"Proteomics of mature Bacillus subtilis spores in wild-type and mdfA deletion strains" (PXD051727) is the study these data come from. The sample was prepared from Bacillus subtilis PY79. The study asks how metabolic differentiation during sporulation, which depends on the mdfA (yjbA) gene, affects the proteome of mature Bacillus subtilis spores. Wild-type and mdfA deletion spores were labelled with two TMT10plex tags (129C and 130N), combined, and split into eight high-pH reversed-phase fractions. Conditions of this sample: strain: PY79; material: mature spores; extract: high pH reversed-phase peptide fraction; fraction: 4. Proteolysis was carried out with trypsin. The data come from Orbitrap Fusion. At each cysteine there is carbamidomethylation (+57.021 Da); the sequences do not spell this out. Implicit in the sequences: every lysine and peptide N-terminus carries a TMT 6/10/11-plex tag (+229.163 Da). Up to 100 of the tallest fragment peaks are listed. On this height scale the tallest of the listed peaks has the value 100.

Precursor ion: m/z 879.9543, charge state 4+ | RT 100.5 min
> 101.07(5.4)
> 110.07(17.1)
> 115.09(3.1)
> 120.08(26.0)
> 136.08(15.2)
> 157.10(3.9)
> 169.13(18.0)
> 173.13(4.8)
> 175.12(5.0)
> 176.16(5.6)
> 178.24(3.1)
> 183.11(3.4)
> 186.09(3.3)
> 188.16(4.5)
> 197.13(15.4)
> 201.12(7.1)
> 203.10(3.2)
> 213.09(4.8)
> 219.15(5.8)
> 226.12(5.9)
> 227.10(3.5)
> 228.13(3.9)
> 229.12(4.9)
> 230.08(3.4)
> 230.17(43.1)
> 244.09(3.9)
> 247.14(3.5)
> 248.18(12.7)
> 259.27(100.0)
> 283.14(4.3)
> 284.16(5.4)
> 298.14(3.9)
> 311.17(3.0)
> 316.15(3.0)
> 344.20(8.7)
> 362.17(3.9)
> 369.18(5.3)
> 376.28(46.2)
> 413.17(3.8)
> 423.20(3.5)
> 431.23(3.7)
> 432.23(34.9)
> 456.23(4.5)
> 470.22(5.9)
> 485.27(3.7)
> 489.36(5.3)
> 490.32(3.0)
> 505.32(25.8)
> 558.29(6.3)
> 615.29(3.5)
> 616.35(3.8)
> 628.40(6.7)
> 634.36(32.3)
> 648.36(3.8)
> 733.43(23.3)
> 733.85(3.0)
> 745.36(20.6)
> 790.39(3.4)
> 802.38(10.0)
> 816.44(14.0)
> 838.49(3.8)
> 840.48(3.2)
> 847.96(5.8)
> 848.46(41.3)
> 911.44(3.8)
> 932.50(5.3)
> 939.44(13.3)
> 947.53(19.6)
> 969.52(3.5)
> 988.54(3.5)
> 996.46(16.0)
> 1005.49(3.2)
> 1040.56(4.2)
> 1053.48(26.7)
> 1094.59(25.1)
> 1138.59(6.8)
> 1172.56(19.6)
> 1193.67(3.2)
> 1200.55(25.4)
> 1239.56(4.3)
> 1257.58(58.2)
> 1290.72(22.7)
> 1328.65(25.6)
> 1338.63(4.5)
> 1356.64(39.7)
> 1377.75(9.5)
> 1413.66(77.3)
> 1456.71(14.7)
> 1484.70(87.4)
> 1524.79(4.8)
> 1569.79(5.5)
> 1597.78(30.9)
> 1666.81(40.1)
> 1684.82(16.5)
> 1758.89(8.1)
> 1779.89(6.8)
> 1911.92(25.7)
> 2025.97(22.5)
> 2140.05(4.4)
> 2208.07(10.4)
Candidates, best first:
  SDPTDGHGGFGVGALSLDNISPVFVDVEEK | 99%
Calculated monoisotopic mass: 3515.7826 Da | Precursor error: +1.6 ppm | Intensity explained: 76% | Cleavages seen: 23 of 29 | Protein match: Uncharacterized protein YwhD (ywhD, P70996) | Taxon: Bacillus subtilis
Fragment annotation:
ion	m/z
y1+	376.28
y2+	505.32
y3+	634.36
y4+	733.43
y5+	848.46
y6+	947.53
y7+	1094.59
y8+	1193.67
y9+	1290.72
y10+	1377.75
b2+	432.23
b5+	745.36
b6+	802.38
b7+	939.44
b7++	470.22
b8+	996.46
b9+	1053.48
b10+	1200.55
b11+	1257.58
b12+	1356.64
b13+	1413.66
b14+	1484.70
b15+	1597.78
b16+	1684.82
b20+	2140.05
y3-H2O+	616.35
b11-H2O+	1239.56
b12-H2O+	1338.63
b14-H2O++	733.85
b15-H2O++	790.39
b16-H2O+	1666.81
b17-H2O+	1779.89
a7+	911.44
a10+	1172.56
a12+	1328.65
a14+	1456.71
a15+	1569.79
p++	1758.89
internal GV	157.10
internal PV-CO	169.13
internal LS-CO	173.13
internal LS-H2O	183.11
internal PV	197.13
internal LS	201.12
internal DP	213.09
internal VF-CO	219.15
internal NI	228.13
internal LD	229.12
internal DN	230.08
internal VF	247.14
internal SPV	284.16
internal SLD-H2O	298.14
internal SLD	316.15
internal PVF	344.20
internal FVD	362.17
internal SPVF	431.23
internal PVFVD	558.29
imm(H)	110.07
imm(F)	120.08
whole tag	230.17